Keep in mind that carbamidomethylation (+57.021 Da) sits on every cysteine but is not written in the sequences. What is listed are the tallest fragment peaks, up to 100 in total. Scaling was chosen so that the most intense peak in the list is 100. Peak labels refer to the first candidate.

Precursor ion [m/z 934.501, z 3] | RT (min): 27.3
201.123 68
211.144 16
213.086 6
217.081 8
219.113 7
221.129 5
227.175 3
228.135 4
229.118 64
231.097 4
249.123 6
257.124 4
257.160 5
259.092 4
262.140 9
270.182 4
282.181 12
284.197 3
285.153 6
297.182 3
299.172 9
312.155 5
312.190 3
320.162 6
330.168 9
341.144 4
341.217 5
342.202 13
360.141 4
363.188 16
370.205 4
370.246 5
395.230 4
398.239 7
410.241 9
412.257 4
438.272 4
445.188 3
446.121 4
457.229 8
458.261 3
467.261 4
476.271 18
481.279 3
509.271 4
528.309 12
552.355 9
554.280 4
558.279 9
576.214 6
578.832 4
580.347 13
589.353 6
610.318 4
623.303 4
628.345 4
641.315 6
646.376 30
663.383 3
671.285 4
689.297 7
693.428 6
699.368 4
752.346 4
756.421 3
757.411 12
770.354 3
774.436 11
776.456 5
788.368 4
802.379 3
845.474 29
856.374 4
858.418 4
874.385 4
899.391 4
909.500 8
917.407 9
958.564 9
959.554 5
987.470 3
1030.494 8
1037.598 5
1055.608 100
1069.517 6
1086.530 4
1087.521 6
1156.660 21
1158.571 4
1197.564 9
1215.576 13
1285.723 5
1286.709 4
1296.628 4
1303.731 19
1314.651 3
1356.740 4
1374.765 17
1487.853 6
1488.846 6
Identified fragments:
a2 201.123
internal PL 211.144
internal TE-H2O 213.086
internal DT 217.081
internal AF 219.113
internal FT-CO 221.129
internal LL 227.175
internal AGV 228.135
b2 229.118
internal TE 231.097
internal FT 249.123
internal AQG 257.124
internal EE 259.092
y2 262.140
internal GVI 270.182
internal PLA 282.181
internal VIA 284.197
internal QGL 299.172
internal LDT-H2O 312.155
internal TPL 312.190
internal AFT 320.162
internal LDT 330.168
internal AGVI 341.217
b3 342.202
internal TEE 360.141
y3 363.188
internal PLAQ 410.241
internal QGLL 412.257
b4 457.229
y4-H2O 458.261
internal PLAQG 467.261
y4 476.271
y10(2+) 528.309
b5 558.279
y11(2+) 578.832
internal PLAQGL 580.347
y5 589.353
b6-H2O 641.315
y6 646.376
y7-H2O 756.421
y7-NH3 757.411
b7-H2O 770.354
y7 774.436
b7 788.368
y8 845.474
b8-H2O 899.391
b8 917.407
y9 958.564
b9 1030.494
y10-H2O 1037.598
y10 1055.608
b10 1087.521
y11 1156.660
b12-H2O 1197.564
b12 1215.576
y12-H2O 1285.723
y12-NH3 1286.709
b13-H2O 1296.628
y12 1303.731
b13 1314.651
y13 1374.765
y14 1487.853
y14 iso1 1488.846
Ranked matches:
1. DLLDTTEELGAGVIAFTPLAQGLLTDK 0.99
Mods: none
Formula: C125H205N29O43
Theoretical neutral mass: 2800.4746 Da
Backbone bonds with an ion: 22 of 26
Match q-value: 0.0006
Neutral mass: 2800.481 Da
Order not shown by the fragments: D1-L2, T6-E7, A11-G12, D26-K27

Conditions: The sample was digested using trypsin. Instrument and fragmentation method: Q Exactive, HCD.